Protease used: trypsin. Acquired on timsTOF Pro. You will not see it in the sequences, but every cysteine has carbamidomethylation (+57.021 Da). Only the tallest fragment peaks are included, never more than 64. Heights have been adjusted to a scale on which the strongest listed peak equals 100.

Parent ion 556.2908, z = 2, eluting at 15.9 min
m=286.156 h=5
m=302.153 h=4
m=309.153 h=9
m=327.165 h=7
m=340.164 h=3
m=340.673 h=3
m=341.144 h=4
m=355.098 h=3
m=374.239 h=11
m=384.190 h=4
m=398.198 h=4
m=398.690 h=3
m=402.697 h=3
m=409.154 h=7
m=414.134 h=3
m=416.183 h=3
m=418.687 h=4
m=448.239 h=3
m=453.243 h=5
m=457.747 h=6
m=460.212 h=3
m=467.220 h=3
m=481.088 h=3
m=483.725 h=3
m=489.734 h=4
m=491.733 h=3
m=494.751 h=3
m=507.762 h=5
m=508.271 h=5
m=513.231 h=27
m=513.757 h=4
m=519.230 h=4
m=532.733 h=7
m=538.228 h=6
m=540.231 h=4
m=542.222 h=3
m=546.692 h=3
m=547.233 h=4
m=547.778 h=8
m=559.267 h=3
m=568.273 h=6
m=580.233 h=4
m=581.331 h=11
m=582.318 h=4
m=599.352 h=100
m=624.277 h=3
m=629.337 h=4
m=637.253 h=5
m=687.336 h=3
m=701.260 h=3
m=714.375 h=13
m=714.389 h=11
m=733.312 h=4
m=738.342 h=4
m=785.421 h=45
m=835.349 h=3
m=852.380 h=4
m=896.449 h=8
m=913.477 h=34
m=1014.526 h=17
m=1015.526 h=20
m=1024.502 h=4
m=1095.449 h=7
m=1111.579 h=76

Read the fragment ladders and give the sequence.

The neutral mass of the precursor (m/z 556.2908, 2+) is 1110.567 Da.

y ladder from the C-terminus, baseline water + proton = 19.018:
y 374.239: +355.221 = an open gap
y 599.352: +225.113 = a gap, perhaps P + Q
y 714.375: +115.023 = D
y 785.421: +71.046 = A
y 913.477: +128.056 = Q
y 1014.526: +101.049 = T
Mass difference, last y ion to MH+: 97.05 = P

b ions: N-terminus first, starting mass one proton (1.007):
b 327.165: +326.158 = an open gap
b 398.198: +71.033 = A
b 513.231: +115.033 = D
b 738.342: +225.111 = a gap, perhaps P + Q
b 852.380: +114.038 = possibly N, or G + G
The gap from the last b ion to the whole peptide (MH+, less water) is 241.18, which corresponds to a gap, perhaps K + L/I

Together the steps give PTQAD<225.111><114.038><241.18>, with each open stretch written as its mass.

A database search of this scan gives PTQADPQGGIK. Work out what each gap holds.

225.111 = PQ (calculated 225.111)
114.038 = GG (calculated 114.043)
241.18 = IK (calculated 241.179)
Calculated mass 1110.567 Da; observed 1110.567 Da.

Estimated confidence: 0.99
Ions assigned: 599.352 y6; 1111.579 parent; 785.421 y8; 913.477 y9; 513.231 b5; 1015.526 y10 isotope; 1014.526 y10; 714.375 y7; 374.239 y4; 309.153 b3-18; 896.449 y9-17; 547.778 parent-17^2+; 327.165 b3; 507.762 y10^2+; 453.243 internal PQGGI; 852.380 b9; 582.318 y6-17; 738.342 b7; 398.198 b4; 341.144 internal DPQ; 835.349 b9-17; 448.239 y9-18^2+